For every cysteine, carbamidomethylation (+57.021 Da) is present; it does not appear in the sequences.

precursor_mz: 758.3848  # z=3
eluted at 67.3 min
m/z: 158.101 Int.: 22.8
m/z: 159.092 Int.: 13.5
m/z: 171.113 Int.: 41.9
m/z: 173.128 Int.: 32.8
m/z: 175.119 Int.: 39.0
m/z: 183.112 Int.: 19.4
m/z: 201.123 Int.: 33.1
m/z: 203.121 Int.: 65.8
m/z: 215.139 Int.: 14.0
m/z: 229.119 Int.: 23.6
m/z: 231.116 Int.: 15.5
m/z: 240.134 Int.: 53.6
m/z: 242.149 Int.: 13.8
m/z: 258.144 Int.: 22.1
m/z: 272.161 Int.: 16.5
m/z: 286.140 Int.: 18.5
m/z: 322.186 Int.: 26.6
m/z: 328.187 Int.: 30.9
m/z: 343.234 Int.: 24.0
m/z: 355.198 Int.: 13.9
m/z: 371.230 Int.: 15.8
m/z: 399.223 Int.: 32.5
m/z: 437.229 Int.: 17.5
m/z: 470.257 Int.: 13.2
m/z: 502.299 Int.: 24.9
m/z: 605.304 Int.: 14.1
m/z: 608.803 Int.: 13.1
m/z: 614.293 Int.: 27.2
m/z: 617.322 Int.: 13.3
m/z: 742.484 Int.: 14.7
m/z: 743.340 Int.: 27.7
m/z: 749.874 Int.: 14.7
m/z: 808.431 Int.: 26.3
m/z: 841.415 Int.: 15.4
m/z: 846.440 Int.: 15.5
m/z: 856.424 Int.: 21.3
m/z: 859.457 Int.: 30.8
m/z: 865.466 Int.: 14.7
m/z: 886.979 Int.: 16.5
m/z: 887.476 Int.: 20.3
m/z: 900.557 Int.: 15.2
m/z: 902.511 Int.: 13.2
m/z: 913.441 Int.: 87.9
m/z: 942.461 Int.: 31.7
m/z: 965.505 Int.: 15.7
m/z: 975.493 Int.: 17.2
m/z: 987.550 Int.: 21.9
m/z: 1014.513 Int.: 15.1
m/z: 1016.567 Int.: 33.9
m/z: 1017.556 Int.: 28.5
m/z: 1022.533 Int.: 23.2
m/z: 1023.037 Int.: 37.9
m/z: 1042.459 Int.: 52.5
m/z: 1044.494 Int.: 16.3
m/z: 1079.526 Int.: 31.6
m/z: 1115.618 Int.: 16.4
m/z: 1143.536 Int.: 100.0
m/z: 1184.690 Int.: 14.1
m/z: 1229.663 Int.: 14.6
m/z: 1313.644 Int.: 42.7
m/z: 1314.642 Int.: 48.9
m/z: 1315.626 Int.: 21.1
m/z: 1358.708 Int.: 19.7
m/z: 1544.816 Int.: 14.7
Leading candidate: M[+15.9949]VN[-17.0265]SNLASVEELKEIDVEVR
Probability: 30%
Assignments:
175.119 y1
183.112 b2-CH4SO
502.299 y4
617.322 y5
808.431 y14^2
859.457 y7
965.505 y17^2
987.550 y8
1229.663 y10
1358.708 y11
1544.816 y13

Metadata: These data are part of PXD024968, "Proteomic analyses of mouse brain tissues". Species sampled: Mus musculus. Enzyme used for proteolysis: trypsin. Tandem mass spectra were obtained on Q Exactive HF by means of HCD fragmentation.